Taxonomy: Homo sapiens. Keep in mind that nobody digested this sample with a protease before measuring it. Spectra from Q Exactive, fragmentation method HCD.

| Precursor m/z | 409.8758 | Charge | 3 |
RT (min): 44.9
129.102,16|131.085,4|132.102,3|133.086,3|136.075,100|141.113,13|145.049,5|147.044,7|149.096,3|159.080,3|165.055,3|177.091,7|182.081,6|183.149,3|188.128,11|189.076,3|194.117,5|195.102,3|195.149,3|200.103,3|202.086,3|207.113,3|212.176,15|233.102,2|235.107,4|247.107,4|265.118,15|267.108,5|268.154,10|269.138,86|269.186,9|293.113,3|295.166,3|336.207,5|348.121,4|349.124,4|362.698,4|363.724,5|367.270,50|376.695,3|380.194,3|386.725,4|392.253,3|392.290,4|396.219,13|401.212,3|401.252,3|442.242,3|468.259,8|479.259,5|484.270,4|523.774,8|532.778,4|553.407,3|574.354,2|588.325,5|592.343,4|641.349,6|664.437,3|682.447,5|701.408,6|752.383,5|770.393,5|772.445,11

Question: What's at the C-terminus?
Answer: Tyrosine, i.e. Y.

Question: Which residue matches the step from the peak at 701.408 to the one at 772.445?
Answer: The match is alanine (A): gap 71.037, residue mass 71.037.

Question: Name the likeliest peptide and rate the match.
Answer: YEYALRHLY, 0.99

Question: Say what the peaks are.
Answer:
136.075: Y immonium
265.118: a2+
772.445: y6+
523.774: b8++
468.259: y7++
701.408: y5+
182.081: y1+
588.325: y4+
386.725: y6++
532.778: y8++
293.113: b2+
295.166: y2+

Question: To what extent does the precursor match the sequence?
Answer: Calculated m/z 409.8767 implies an error of -2.3 ppm.